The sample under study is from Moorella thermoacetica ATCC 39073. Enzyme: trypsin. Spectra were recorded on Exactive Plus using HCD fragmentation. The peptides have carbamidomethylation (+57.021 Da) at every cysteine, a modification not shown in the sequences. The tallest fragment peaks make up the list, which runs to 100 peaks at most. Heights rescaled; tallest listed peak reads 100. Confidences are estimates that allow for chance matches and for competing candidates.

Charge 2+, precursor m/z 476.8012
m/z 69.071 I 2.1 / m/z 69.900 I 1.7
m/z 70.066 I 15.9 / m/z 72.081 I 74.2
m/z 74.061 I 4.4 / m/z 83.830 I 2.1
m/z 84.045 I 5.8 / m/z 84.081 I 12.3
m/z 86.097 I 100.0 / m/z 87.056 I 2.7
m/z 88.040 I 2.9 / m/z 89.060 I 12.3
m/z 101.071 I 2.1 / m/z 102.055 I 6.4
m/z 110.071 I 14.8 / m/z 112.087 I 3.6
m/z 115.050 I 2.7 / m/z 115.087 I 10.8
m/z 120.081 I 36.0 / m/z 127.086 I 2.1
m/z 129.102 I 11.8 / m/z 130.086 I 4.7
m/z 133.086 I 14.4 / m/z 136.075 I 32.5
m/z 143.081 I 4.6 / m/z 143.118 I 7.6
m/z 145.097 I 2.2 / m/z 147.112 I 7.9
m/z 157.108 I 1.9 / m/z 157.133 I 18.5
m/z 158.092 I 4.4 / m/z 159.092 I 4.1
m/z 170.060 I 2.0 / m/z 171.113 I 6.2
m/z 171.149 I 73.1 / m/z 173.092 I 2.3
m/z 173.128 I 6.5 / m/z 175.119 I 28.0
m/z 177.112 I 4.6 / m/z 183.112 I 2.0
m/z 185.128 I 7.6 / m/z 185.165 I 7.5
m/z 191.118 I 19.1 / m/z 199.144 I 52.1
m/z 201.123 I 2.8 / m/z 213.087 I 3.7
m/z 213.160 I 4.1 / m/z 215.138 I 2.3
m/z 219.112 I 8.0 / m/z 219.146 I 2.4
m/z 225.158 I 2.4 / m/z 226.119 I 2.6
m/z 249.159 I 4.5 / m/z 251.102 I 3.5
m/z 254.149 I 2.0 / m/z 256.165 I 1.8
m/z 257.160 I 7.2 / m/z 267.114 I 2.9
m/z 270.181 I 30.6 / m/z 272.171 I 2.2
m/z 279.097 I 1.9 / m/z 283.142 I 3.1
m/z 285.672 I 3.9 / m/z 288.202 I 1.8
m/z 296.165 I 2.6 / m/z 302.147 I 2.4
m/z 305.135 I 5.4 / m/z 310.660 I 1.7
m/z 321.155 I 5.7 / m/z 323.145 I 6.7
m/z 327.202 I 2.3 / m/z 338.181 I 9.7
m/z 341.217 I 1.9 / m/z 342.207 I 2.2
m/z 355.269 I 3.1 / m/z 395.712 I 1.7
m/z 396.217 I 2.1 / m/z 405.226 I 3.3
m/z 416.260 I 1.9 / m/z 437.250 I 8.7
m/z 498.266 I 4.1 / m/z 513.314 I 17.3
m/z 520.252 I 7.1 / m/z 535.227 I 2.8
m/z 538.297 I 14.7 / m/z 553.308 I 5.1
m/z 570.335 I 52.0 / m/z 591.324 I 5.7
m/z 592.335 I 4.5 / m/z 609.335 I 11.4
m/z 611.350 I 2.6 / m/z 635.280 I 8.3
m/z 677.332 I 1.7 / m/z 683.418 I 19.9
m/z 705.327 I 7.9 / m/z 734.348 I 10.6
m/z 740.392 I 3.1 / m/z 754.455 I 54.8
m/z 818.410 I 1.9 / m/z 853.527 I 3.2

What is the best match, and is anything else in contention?
VVAIGPGALR
Posterior probability: 99%

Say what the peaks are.
70.07 P immonium
72.08 V immonium
86.10 L/I immonium
112.09 R-NH3 immonium
143.12 VA-CO internal
157.11 y1-H2O
157.13 AI-CO internal
158.09 y1-NH3
171.11 VA internal
171.15 a2
175.12 y1
185.13 AI internal
199.14 b2
226.12 PGA internal
257.16 y5(2+)
270.18 b3
285.67 y6(2+)
288.20 y2
341.22 VAIG internal
416.26 y4
513.31 y5
553.31 y6-NH3
570.34 y6
683.42 y7
754.46 y8
853.53 y9